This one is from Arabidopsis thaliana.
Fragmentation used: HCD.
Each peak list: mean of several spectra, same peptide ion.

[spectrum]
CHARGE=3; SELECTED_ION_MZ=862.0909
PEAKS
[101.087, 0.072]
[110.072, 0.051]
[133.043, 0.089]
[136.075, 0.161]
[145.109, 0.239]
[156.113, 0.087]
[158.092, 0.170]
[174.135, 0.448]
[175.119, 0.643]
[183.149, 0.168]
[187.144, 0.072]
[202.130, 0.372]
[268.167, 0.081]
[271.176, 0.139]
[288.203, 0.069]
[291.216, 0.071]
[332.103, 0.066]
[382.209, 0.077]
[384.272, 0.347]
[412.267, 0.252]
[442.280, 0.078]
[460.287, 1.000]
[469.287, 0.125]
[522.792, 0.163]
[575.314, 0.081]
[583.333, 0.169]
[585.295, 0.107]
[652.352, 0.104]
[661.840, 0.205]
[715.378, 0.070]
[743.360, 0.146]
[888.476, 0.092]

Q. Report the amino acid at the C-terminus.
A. R, that is, arginine.

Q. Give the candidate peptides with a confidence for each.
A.
1. (+144.10)-GPLGNC(+57.02)VFTGDYDREALDATLR [0.99]

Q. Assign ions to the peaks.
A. {"C(cam) immonium": 133.043, "Y immonium": 136.075, "cleaved tag": 145.109, "y1-NH3": 158.092, "a1": 174.135, "y1": 175.119, "b1": 202.130, "int(PLG)": 268.167, "y2-NH3": 271.176, "y2": 288.203, "int(GNC(+57.02))": 332.103, "int(PLGN)": 382.209, "a3": 384.272, "b3": 412.267, "y4-H2O": 442.280, "y4": 460.287, "b4": 469.287, "y9++": 522.792, "y5": 575.314, "b5": 583.333, "y11++": 661.840, "b6": 743.360, "y8": 888.476}